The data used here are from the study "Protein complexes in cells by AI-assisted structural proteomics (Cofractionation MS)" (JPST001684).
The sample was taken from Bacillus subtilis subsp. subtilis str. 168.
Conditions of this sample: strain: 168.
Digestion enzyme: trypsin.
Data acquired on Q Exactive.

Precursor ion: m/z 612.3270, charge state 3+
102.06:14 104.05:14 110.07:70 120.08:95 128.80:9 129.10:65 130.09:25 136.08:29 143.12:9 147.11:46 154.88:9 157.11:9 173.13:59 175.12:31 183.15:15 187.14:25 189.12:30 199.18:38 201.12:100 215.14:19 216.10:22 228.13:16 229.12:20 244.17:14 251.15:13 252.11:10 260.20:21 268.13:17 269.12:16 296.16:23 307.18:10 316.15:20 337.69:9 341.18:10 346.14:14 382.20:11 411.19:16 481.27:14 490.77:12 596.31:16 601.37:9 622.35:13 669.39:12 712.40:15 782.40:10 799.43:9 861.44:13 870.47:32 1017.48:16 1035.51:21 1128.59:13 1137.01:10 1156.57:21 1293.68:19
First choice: ISDLIHNTAFTSQFIK (confidence 0.99)
Precursor error: -1.8 ppm
Explained intensity: 52%
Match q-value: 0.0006
Source protein: Transcriptional regulator ManR (manR, O31644)
Protein positions: 170-185
Taxon: Bacillus subtilis
Measured neutral mass: 1833.959 Da
Order taken from the database: H6-A9, F10-T11, S12-F14
Fragment matches:
201.12 b2
120.08 Imm-F
110.07 Imm-H
129.10 y1-H2O
173.13 a2
147.11 y1
870.47 y7
130.09 y1-NH3
216.10 int NT
260.20 y2
229.12 int DL
316.15 b3
1293.68 y11
622.35 y5
251.15 int IH
861.44 y15^2
252.11 int HN